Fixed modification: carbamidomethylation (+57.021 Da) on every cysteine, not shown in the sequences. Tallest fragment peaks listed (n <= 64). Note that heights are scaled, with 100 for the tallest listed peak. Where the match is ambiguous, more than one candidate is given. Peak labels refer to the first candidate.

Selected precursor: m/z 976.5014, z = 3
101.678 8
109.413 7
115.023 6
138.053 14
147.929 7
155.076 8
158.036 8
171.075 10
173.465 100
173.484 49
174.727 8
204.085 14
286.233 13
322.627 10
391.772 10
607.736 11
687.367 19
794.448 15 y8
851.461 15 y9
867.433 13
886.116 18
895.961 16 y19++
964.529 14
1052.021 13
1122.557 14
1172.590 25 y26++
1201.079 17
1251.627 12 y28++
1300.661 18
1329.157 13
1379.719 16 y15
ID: GLTGPTGPSGPSGAPGEKGETGAIGPPGLTGPR
Est. probability: 60%
Other possibilities: none of these 40%
Observed mass: 2926.482 Da

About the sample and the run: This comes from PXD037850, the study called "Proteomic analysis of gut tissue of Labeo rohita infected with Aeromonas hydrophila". The specimen is from Labeo rohita. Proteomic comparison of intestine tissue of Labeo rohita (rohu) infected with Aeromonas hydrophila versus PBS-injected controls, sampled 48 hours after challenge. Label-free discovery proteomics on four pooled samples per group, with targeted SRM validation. Protease used: trypsin. Instrument: Orbitrap Fusion; fragmentation: HCD.